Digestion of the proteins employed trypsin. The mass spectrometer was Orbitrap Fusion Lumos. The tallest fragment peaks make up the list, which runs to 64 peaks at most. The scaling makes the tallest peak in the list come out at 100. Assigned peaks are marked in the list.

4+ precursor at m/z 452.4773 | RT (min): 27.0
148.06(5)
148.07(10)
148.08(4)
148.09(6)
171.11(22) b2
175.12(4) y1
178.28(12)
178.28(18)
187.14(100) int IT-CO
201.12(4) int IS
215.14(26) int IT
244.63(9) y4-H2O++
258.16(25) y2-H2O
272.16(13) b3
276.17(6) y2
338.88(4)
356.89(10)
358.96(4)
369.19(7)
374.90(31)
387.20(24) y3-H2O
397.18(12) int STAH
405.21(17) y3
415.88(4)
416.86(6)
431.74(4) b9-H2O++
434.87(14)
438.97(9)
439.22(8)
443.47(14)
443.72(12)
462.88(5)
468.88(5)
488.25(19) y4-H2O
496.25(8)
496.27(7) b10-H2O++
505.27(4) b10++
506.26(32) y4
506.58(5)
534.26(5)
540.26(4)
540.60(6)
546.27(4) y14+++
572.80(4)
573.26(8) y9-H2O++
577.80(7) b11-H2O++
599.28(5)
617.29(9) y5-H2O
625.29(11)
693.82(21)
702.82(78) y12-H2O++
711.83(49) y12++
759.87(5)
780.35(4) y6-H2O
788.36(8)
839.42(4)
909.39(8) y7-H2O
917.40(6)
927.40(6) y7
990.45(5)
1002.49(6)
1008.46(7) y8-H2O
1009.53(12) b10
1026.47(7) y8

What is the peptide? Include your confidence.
{"GITISTAHVEYETETR": "99%"}

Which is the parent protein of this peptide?
Elongation factor Tu (tuf, P33166), residues 61 to 76.

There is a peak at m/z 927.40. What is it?
The ion y7 accounts for m/z 927.40: the last 7 residues (EYETETR), charge 1+.

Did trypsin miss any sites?
Count: 0.